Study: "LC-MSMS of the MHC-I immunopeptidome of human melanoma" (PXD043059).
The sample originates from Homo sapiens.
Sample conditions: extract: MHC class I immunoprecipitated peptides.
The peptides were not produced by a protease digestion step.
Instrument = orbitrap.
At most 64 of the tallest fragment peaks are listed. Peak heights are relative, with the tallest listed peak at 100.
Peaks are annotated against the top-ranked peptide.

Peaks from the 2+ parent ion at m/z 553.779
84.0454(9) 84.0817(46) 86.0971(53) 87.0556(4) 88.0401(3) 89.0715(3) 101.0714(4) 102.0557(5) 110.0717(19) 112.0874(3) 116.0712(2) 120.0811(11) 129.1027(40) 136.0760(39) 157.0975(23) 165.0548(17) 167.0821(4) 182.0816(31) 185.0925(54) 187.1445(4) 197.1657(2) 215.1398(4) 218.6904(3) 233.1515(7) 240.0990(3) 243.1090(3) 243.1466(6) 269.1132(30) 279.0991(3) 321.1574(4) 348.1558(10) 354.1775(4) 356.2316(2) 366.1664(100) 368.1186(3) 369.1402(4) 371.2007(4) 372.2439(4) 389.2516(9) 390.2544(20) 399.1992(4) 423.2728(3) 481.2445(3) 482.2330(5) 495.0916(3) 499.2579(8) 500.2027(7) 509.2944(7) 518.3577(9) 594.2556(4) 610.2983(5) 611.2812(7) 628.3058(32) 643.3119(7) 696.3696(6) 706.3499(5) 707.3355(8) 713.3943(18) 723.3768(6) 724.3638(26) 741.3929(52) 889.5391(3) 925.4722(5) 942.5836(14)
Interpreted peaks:
* 182.0816 = y1 +Y
* 269.1132 = y2 +S
* 366.1664 = y3 +P
* 243.1466 = b2 +KN
* 371.2007 = b3 +Q
* 499.2579 = b4 +Q
* 628.3058 = b5 +E
* 741.3929 = b6 +I
* 925.4722 = b8 +PS
* 348.1558 = y3-H2O
* 354.1775 = b3-NH3
* 481.2445 = b4-H2O
* 482.2330 = b4-NH3
* 610.2983 = b5-H2O
* 611.2812 = b5-NH3
* 723.3768 = b6-H2O
* 724.3638 = b6-NH3
* 713.3943 = a6
* 157.0975 = internal PS-CO
* 167.0821 = internal PS-H2O
* 185.0925 = internal PS
* 243.1090 = internal NQ
* 84.0454 = Imm-E-H2O
* 84.0817 = Imm-K-NH3
* 86.0971 = Imm-L/I
* 87.0556 = Imm-N
* 101.0714 = Imm-Q
* 102.0557 = Imm-E
* 136.0760 = Imm-Y
First choice: KNQQEIPSY
How sure: 99%
Formula: C48H75N13O17
Theoretical neutral mass: 1105.5404 Da
Explained intensity: 70%
Backbone bonds with an ion: 7 of 8
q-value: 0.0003
Protein: Transmembrane protein 263 (TMEM263, Q8WUH6)
Residues: 6-14
Measured neutral mass: 1105.543 Da
Residues the ladder does not order: K1-N2